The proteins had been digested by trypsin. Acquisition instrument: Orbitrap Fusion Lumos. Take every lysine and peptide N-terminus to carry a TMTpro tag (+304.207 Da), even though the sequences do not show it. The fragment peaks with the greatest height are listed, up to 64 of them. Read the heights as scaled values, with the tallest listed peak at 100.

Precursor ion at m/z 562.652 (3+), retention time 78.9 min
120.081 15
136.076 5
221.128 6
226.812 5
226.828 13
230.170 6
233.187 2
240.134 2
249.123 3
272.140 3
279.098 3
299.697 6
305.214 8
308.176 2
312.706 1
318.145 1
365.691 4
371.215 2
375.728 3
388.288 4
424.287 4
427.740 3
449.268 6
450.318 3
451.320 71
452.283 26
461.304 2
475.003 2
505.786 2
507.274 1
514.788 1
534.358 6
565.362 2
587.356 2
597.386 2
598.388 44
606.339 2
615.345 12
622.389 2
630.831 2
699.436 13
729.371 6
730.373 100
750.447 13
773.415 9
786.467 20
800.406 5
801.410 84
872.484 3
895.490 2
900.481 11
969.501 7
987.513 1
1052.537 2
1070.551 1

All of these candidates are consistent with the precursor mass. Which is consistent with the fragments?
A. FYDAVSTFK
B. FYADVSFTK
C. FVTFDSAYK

A, i.e. FYDAVSTFK.

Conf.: 99%
Explained peaks: Imm-F (120.081) | Imm-Y (136.076) | int. TF-CO (221.128) | int. TF (249.123) | int. YD (279.098) | y2 2+ (299.697) | whole tag (305.214) | a1 (424.287) | y1 (451.320) | b1 (452.283) | a2 (587.356) | y2 (598.388) | b2 (615.345) | y3 (699.436) | b3 (730.373) | a4 (773.415) | y4 (786.467) | b4 (801.410) | a5 (872.484) | b5 (900.481) | b6-H2O (969.501) | b6 (987.513) | b7-H2O (1070.551)